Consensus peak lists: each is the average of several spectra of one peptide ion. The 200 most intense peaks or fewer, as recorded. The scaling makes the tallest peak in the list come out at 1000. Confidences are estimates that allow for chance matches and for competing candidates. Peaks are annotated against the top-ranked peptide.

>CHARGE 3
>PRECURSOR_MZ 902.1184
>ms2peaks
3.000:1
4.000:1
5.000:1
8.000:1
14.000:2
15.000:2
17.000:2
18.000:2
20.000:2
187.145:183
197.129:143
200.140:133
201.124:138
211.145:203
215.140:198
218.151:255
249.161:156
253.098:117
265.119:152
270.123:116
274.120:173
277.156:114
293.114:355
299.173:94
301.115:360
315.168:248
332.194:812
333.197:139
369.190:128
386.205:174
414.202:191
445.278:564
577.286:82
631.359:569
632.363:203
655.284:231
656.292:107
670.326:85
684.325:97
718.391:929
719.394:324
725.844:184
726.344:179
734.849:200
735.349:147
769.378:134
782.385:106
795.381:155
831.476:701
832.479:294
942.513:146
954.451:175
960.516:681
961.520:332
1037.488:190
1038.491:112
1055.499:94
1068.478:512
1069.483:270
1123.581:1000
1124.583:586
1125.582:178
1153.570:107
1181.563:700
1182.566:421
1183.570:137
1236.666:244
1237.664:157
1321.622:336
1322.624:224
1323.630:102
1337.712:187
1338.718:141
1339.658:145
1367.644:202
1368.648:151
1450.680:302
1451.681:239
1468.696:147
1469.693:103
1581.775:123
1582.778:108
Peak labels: [(187.15, "int. TL-CO"), (197.13, "int. TL-H2O"), (200.14, "y2-H2O+"), (201.12, "y2-NH3+"), (211.15, "int. LP"), (215.14, "int. TL"), (218.15, "y2+"), (249.16, "int. LY-CO"), (265.12, "int. YE-CO"), (274.12, "int. SW"), (277.16, "int. LY"), (293.11, "int. YE"), (299.17, "int. LNA"), (301.12, "b3+"), (315.17, "y3-NH3+"), (332.19, "y3+"), (333.20, "y3+ isotope"), (386.21, "a4+"), (414.20, "b4+"), (445.28, "y4+"), (631.36, "y5+"), (632.36, "y5+ isotope"), (655.28, "int. PFHGTD"), (656.29, "int. PFHGTD isotope"), (684.33, "b12++"), (718.39, "y6+"), (719.39, "y6+ isotope"), (725.84, "b13-H2O++"), (726.34, "b13-H2O++ isotope"), (734.85, "b13++"), (735.35, "b13++ isotope"), (782.39, "b14-H2O++"), (795.38, "b7+"), (831.48, "y7+"), (832.48, "y7+ isotope"), (942.51, "y8-H2O+"), (960.52, "y8+"), (961.52, "y8+ isotope"), (1068.48, "b10+"), (1069.48, "b10+ isotope"), (1123.58, "y9+"), (1124.58, "y9+ isotope"), (1125.58, "y9+ 2nd isotope"), (1153.57, "a11+"), (1181.56, "b11+"), (1182.57, "b11+ isotope"), (1183.57, "b11+ 2nd isotope"), (1236.67, "y10+"), (1237.66, "y10+ isotope"), (1337.71, "y11+"), (1338.72, "y11+ isotope"), (1339.66, "a12+"), (1367.64, "b12+"), (1368.65, "b12+ isotope"), (1450.68, "b13-H2O+"), (1451.68, "b13-H2O+ isotope"), (1468.70, "b13+"), (1469.69, "b13+ isotope"), (1581.78, "b14+"), (1582.78, "b14+ isotope")]
Best match: ADNLPFHGTDIWTLYELSWLNAK [99%]
Mods: none; Chemical formula: C127H182N30O36; Intensity explained: 90%; Backbone bonds with an ion: 15 of 22; Protein: NADPH-dependent 7-cyano-7-deazaguanine reductase (queF, Q46920); Protein's organism: Escherichia coli

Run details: Sample source (organism): Escherichia coli. Fragment ions were generated by HCD.